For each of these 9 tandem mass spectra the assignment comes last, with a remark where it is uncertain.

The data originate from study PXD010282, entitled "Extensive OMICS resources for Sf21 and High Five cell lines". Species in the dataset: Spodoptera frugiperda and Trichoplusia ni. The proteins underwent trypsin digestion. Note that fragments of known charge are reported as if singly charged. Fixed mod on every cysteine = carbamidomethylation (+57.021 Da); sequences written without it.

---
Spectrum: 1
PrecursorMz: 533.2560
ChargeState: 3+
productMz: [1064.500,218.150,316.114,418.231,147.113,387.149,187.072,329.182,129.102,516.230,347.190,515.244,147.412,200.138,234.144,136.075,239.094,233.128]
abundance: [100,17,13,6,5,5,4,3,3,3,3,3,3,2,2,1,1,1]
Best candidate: none found

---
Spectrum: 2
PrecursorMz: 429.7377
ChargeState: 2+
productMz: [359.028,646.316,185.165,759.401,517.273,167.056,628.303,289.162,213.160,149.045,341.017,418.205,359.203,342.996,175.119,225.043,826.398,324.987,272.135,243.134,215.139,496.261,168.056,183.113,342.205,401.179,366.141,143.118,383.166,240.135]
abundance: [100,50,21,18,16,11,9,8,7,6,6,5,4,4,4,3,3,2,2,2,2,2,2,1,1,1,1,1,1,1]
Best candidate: VLEVENR
Confidence: 0.98
Alternatives: nothing close
Elemental formula: C36H63N11O13 | Mass error: +0.2 ppm | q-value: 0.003 | Protein match: Uncharacterized protein LOC113493066 (LOC113493066, A0A7E5VEI3) | Organism: Trichoplusia ni | Residues the ladder does not order: none
Matched peaks: 175.119: y1, 185.165: a2, 213.160: b2, 215.139: internal-LE-CO, 243.134: internal-LE, 272.135: y2-NH3, 289.162: y2, 342.205: b3, 401.179: y3-NH3, 418.205: y3, 517.273: y4, 628.303: y5-H2O, 646.316: y5, 759.401: y6

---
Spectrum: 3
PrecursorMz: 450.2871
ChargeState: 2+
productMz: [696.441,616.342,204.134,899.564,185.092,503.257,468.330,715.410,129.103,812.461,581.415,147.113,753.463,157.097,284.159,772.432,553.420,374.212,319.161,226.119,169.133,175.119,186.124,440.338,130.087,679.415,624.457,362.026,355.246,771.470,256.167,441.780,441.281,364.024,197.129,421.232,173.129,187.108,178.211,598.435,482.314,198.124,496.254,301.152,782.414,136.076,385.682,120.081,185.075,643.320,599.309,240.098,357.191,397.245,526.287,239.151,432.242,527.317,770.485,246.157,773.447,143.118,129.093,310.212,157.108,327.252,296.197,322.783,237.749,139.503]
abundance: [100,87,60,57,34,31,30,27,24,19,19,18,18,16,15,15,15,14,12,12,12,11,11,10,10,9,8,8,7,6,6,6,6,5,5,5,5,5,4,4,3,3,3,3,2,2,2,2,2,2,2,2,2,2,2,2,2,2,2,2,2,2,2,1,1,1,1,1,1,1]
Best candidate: RVVIIDGK
Confidence: 0.85
Alternatives: nothing close
Elemental formula: C40H74N12O11 | Mass error: -0.4 ppm | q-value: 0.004 | Residues the ladder does not order: R1-V3
Matched peaks: 129.103: y1-H2O, 130.087: y1-NH3, 147.113: y1, 186.124: y2-H2O, 187.108: y2-NH3, 204.134: y2, 239.151: b2-NH3, 301.152: y3-H2O, 319.161: y3, 327.252: a3, 355.246: b3, 432.242: y4, 440.338: a4, 441.281: p-H2O(2+), 441.780: p-H2O(2+)+i, 468.330: b4, 527.317: y5-H2O, 553.420: a5, 581.415: b5, 679.415: b6-NH3, 696.441: b6, 753.463: b7, 899.564: p

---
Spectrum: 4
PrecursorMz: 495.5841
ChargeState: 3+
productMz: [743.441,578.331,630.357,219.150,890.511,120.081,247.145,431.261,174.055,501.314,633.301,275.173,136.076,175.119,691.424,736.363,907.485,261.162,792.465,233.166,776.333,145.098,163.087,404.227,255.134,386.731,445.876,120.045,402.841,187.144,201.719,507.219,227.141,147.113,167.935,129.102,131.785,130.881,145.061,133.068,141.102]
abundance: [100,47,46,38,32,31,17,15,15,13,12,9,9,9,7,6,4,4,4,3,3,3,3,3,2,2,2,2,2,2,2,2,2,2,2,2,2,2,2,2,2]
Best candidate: none found

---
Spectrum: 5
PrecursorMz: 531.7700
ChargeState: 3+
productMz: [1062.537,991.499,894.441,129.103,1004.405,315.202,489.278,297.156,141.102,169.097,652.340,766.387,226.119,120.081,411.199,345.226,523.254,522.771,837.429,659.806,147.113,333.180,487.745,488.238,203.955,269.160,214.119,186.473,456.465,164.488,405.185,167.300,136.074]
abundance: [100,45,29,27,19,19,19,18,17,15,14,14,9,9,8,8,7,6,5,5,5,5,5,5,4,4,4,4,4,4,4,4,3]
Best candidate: no peptide assigned

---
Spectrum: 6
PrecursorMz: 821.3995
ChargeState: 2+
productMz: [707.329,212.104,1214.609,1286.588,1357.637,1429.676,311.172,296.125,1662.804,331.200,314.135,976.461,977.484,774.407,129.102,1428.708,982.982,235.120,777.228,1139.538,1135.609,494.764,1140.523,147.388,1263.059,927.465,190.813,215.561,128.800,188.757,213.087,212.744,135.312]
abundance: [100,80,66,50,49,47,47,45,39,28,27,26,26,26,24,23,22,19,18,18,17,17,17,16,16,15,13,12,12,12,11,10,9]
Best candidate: no confident match

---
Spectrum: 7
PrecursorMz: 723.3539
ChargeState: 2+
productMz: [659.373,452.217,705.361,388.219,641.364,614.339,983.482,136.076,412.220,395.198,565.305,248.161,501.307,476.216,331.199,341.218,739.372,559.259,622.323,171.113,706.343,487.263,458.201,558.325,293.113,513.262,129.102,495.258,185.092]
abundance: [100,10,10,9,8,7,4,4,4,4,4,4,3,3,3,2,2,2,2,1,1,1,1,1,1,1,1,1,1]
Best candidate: no confident match

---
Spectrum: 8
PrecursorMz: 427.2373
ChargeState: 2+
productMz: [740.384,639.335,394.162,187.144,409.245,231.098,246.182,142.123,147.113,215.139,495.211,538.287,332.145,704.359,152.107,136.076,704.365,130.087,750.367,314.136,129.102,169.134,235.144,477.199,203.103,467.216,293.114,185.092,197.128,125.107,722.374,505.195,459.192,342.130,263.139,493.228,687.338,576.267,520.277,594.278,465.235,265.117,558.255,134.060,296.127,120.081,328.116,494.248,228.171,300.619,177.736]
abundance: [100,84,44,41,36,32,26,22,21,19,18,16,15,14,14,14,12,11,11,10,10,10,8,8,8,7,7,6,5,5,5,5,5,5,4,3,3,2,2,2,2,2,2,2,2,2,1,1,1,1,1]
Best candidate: LTTEYVK
Confidence: 0.98
Alternatives: nothing close
Elemental formula: C39H64N8O13 | Mass error: +0.9 ppm | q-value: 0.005 | Protein match: Uncharacterized protein LOC113503217 isoform X1 (LOC113503217, A0A7E5WJJ8) | Organism: Trichoplusia ni | Residues the ladder does not order: none
Matched peaks: 129.102: y1-H2O, 130.087: y1-NH3, 136.076: imm Y, 147.113: y1, 185.092: internal-TT-H2O, 187.144: a2, 197.128: b2-H2O, 203.103: internal-TT, 215.139: b2, 228.171: y2-H2O, 231.098: internal-TE, 235.144: internal-YV-CO, 246.182: y2, 263.139: internal-YV, 265.117: internal-EY-CO, 293.114: internal-EY, 314.136: internal-TTE-H2O, 332.145: internal-TTE, 394.162: internal-TEY, 409.245: y3, 493.228: internal-TEYV, 495.211: internal-TTEY, 520.277: y4-H2O, 538.287: y4, 639.335: y5, 722.374: y6-H2O, 740.384: y6

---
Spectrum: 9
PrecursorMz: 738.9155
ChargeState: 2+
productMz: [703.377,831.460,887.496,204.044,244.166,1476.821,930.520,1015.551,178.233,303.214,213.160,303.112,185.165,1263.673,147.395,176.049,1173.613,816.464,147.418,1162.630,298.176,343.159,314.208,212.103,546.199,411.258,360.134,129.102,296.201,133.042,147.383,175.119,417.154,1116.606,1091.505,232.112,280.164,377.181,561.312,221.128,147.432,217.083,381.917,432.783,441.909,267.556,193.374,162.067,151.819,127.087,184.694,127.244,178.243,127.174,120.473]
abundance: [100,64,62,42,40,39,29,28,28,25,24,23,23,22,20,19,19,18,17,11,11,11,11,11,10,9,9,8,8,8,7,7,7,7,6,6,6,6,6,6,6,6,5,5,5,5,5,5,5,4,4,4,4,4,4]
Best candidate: none found